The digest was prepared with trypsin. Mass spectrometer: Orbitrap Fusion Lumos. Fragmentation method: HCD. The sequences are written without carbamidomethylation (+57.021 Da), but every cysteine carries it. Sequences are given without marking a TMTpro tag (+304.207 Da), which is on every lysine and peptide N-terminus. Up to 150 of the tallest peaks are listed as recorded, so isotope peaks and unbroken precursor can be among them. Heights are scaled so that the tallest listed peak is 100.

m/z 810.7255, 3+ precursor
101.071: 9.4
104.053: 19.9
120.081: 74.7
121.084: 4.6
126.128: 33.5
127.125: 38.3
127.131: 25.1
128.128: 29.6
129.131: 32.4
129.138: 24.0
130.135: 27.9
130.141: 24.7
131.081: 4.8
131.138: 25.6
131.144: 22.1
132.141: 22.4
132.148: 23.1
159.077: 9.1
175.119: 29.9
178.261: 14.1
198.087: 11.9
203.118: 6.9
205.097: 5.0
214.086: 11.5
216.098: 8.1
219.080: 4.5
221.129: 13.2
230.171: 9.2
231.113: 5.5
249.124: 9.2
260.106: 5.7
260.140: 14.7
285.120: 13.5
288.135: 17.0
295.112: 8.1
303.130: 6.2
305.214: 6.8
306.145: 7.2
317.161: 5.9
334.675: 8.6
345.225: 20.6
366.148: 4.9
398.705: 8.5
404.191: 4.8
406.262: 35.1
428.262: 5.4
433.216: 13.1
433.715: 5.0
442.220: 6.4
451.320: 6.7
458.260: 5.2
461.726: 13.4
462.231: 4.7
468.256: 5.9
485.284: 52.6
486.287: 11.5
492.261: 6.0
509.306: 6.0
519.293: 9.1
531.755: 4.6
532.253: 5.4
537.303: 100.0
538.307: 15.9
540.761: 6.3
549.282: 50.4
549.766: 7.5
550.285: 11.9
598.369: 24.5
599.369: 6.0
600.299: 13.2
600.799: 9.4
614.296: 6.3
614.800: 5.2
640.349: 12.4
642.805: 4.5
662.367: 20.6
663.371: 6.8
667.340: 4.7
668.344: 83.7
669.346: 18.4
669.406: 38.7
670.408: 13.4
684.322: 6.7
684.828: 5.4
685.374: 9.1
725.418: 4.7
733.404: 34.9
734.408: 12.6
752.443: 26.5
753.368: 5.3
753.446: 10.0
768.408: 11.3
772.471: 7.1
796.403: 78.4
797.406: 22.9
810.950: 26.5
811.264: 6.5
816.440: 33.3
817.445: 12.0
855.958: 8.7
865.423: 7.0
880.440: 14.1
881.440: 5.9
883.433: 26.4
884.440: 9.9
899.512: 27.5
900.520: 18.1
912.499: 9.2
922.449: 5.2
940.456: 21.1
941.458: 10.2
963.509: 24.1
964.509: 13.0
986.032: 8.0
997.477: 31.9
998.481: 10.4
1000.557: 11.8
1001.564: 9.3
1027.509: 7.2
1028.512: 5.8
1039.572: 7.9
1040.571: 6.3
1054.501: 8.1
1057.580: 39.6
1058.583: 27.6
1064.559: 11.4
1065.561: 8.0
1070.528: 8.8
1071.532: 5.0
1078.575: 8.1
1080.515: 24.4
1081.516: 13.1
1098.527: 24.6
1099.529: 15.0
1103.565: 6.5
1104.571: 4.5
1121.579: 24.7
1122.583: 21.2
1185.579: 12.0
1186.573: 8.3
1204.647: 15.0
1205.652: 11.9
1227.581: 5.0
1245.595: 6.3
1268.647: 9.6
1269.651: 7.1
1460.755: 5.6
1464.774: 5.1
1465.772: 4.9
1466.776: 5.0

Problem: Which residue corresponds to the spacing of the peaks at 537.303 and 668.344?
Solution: A difference of 131.041 is observed; it matches methionine (M), residue mass 131.040.

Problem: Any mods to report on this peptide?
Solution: Yes, it bears oxidation on M13 and oxidation on M17.

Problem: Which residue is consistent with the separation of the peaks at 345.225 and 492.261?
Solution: Peak-to-peak difference 147.036; matches methionine (M) with oxidation, residue mass 147.035.

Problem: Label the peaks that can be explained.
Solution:
- 101.071: imm Q
- 104.053: imm M
- 120.081: imm F
- 121.084: imm F M+1
- 126.128: reporter ion
- 127.125: reporter ion
- 127.131: reporter ion
- 128.128: reporter ion
- 129.131: reporter ion
- 129.138: reporter ion
- 130.135: reporter ion
- 130.141: reporter ion
- 131.081: internal GT-CO
- 131.138: reporter ion
- 131.144: reporter ion
- 132.141: reporter ion
- 132.148: reporter ion
- 159.077: internal GT
- 175.119: y1
- 198.087: internal QS-H2O
- 205.097: internal FG
- 216.098: internal QS
- 219.080: internal M(+15.99)A
- 221.129: internal TF-CO
- 231.113: internal TF-H2O
- 249.124: internal TF
- 260.106: internal MQ
- 288.135: internal GTF-H2O
- 295.112: internal FM(+15.99)
- 303.130: internal SGGT
- 305.214: whole tag
- 306.145: internal GTF
- 345.225: y3
- 366.148: internal FM(+15.99)A
- 406.262: b1
- 428.262: y4-CH4SO
- 485.284: y5-CH4SO
- 486.287: y5-CH4SO M+1
- 492.261: y4
- 509.306: a2
- 519.293: b2-H2O
- 532.253: y5-NH3
- 537.303: b2
- 538.307: b2 M+1
- 549.282: y5
- 550.285: y5 M+1
- 598.369: y6-CH4SO
- 599.369: y6-CH4SO M+1
- 640.349: a3
- 662.367: y6
- 663.371: y6 M+1
- 668.344: b3
- 669.346: b3 M+1
- 669.406: y7-CH4SO
- 670.408: y7-CH4SO M+1
- 733.404: y7
- 734.408: y7 M+1
- 768.408: a4
- 796.403: b4
- 797.406: b4 M+1
- 816.440: y8-CH4SO
- 817.445: y8-CH4SO M+1
- 865.423: b5-H2O
- 880.440: y8
- 881.440: y8 M+1
- 883.433: b5
- 884.440: b5 M+1
- 922.449: b6-H2O
- 940.456: b6
- 941.458: b6 M+1
- 963.509: y9-CH4SO
- 964.509: y9-CH4SO M+1
- 997.477: b7
- 998.481: b7 M+1
- 1027.509: y9
- 1028.512: y9 M+1
- 1064.559: y10-CH4SO
- 1065.561: y10-CH4SO M+1
- 1070.528: a8
- 1071.532: a8 M+1
- 1080.515: b8-H2O
- 1081.516: b8-H2O M+1
- 1098.527: b8
- 1099.529: b8 M+1
- 1121.579: y11-CH4SO
- 1122.583: y11-CH4SO M+1
- 1185.579: y11
- 1186.573: y11 M+1
- 1227.581: b9-H2O
- 1245.595: b9
- 1268.647: y12-CH4SO
- 1269.651: y12-CH4SO M+1

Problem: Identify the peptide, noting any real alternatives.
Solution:
  TMMQSGGTFGTFM(+15.99)AIGM(+15.99)GIR	very high, 99%

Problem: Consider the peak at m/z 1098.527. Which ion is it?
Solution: m/z 1098.527 = b8; the first 8 residues (TMMQSGGT), charge 1+.

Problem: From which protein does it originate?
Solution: Reactive oxygen species modulator 1 (Romo1, P60603), residues 59 to 78.

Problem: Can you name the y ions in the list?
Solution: y1, y3, y4, y5, y6, y7, y8, y9 and y11.

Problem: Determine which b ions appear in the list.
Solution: b1, b2, b3, b4, b5, b6, b7, b8 and b9.